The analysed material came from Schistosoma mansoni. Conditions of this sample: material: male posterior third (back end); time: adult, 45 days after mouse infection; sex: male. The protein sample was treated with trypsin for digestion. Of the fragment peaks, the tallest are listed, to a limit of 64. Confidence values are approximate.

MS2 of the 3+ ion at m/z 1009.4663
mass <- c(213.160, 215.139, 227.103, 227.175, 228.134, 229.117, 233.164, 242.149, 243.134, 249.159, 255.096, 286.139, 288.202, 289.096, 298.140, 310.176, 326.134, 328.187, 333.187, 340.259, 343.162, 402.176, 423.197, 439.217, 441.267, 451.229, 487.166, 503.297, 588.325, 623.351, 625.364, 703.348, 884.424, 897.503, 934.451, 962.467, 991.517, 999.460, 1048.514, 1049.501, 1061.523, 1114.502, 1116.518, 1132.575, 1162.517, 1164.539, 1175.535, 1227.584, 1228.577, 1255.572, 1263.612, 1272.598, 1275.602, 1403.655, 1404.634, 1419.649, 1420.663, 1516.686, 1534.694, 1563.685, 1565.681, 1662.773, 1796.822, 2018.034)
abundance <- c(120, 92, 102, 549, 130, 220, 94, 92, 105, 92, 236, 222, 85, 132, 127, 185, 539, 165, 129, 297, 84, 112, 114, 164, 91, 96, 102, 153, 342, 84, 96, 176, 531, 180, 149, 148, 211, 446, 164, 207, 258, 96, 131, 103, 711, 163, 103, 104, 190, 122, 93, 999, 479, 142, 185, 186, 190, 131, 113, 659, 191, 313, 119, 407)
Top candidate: GLDIDNIEYVVNFDFPNQTEDYIHR (probable, 90%)
Mods: none | Elemental formula: C136H196N34O45 | Precursor error: -10.7 ppm | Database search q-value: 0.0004 | Protein match: RNA helicase (A0A3Q0KCI5) | Protein's organism: Schistosoma mansoni | Measured neutral mass: 3025.377 Da
Assigned peaks: y4+ (588.325), y5+ (703.348), y9+ (1175.535), y10+ (1272.598), y11+ (1419.649), y12+ (1534.694), b3+ (286.139), b10+ (1132.575), y10-NH3+ (1255.572), y12-H2O+ (1516.686), y11+ M+1 (1420.663)